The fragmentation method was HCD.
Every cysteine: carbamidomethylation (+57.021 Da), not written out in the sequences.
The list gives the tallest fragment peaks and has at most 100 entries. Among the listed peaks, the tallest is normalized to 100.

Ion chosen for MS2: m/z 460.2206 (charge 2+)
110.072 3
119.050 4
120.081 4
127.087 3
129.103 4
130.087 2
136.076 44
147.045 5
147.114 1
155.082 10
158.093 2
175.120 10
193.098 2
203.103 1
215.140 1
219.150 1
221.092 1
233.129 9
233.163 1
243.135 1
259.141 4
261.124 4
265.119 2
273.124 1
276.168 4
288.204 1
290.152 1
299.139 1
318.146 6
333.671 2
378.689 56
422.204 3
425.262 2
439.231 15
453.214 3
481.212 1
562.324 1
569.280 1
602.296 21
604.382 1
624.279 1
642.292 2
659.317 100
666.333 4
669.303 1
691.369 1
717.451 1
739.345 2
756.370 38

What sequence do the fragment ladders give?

Given a precursor m/z of 460.2206 and a charge of 2+, the neutral mass equals 918.427 Da.

y series, C-terminal residue first, counted from water plus a proton (19.018):
y1 175.120: +156.102 = R
y2 276.168: +101.048 = T
y3 439.231: +163.063 = Y
y4 602.296: +163.065 = Y
y5 659.317: +57.021 = G
y6 756.370: +97.053 = P
Subtract the last y ion from the whole peptide (MH+): 163.06 = Y

From the N-terminus, the b series, with one proton (1.007) as its origin:
b2 261.124: +260.117 = a gap, perhaps L/I + M(+15.99), or P + Y
b3 318.146: +57.022 = G
b4 481.212: +163.066 = Y
What is left from the last b ion to MH+ less water: 420.21 = a gap that this step does not resolve

Result: YPGYYTR, 918.424 Da (calculated).

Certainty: 99%
Peak identities: 659.317 y5, 378.689 y6++, 136.076 immonium Y, 756.370 y6, 602.296 y4, 439.231 y3, 155.082 int. PG, 175.120 y1, 233.129 a2, 318.146 b3, 276.168 y2, 261.124 b2, 259.141 y2-NH3, 127.087 int. PG-CO, 422.204 y3-NH3, 453.214 a4, 642.292 y5-NH3, 193.098 int. GY-CO, 158.093 y1-NH3, 739.345 y6-NH3, 265.119 int. YT, 481.212 b4, 221.092 int. GY, 290.152 a3